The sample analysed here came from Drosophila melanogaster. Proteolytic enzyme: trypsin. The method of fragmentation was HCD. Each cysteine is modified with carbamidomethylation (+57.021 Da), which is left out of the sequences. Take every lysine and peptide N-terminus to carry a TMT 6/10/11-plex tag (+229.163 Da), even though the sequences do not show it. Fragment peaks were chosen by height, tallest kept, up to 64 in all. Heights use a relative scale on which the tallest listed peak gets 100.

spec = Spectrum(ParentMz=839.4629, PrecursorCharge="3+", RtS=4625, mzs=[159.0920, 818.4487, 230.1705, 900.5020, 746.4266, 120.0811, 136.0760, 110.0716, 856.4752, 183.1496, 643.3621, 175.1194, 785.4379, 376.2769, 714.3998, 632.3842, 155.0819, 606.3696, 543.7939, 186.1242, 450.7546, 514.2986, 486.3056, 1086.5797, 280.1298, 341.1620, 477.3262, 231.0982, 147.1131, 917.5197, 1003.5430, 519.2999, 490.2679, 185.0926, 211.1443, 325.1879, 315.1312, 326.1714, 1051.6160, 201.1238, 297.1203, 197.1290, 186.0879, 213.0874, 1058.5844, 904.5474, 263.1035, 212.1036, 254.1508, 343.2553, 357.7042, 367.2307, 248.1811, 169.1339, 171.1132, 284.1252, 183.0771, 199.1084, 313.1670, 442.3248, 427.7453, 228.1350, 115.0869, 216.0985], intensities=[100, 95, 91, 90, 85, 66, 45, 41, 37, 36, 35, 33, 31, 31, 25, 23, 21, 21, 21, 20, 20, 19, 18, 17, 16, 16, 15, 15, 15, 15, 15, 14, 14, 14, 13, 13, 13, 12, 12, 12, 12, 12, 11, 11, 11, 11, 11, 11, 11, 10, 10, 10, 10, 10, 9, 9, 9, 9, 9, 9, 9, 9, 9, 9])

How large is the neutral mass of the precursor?
Subtract 1.00728 from the m/z and multiply the result by 3: 2515.367 Da.

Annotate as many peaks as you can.
376.2769 y1 +K
477.3262 y2 +T
606.3696 y3 +E
818.4487 y5 +PD
917.5197 y6 +V
519.2999 b3 +TTS
632.3842 b4 +I
746.4266 b5 +N
900.5020 b7 +PG
1086.5797 b8 +W
1058.5844 a8
325.1879 INP internal
341.1620 PGW internal
159.0920 imm(W)
230.1705 tag ion

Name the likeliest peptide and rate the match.
1) TTSINPGWVATEIVPDETK, 0.99

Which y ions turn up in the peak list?
y1, y2, y3, y5 and y6.

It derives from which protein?
SD06635p (CG10962, Q95R56), residues 190 to 208 (not unique: other genes encoding it, 1).

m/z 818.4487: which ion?
Peak at m/z 818.4487, assigned y5: the last 5 residues (PDETK), charge 1+.